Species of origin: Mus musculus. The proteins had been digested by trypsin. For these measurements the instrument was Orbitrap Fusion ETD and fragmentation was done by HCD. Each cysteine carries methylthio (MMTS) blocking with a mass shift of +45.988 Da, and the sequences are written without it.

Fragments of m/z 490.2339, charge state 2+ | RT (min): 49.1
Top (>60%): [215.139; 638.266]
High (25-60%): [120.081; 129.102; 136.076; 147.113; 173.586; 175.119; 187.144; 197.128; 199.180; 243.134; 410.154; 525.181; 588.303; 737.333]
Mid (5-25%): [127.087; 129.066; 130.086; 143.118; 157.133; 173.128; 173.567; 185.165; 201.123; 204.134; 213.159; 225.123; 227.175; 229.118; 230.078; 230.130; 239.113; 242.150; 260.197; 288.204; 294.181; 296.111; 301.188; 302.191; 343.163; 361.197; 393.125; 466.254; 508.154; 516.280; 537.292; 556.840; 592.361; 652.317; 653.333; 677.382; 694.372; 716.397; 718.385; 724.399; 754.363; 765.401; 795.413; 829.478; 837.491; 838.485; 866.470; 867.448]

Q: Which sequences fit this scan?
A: ELVLDNCK [99%]

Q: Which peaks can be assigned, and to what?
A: 129.102 -> y1-H2O; 130.086 -> y1-NH3; 147.113 -> y1; 215.139 -> a2; 225.123 -> b2-H2O; 243.134 -> b2; 296.111 -> y2; 343.163 -> LDN internal; 393.125 -> y3-NH3; 410.154 -> y3; 508.154 -> y4-NH3; 525.181 -> y4; 638.266 -> y5; 737.333 -> y6

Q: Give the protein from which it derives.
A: Acidic leucine-rich nuclear phosphoprotein 32 family member A (Anp32a, O35381), residues 21 to 28; number of other genes with the same peptide: 1.

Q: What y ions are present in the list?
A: y1, y2, y3, y4, y5 and y6.